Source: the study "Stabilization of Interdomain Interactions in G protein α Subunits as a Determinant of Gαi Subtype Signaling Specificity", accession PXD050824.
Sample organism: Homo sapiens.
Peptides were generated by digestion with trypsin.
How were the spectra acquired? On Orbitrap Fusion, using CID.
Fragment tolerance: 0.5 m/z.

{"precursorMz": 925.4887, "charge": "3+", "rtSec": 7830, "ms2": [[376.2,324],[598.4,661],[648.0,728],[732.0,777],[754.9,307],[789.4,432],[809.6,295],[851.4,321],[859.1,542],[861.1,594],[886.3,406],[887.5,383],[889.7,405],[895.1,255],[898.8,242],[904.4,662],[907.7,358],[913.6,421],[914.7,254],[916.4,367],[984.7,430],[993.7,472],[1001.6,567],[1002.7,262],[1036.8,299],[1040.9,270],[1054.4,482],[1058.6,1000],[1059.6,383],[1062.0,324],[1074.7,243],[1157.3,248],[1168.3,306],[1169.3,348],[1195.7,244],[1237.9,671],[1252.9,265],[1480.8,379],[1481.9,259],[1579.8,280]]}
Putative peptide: no confident match
Neutral mass: 2773.444 Da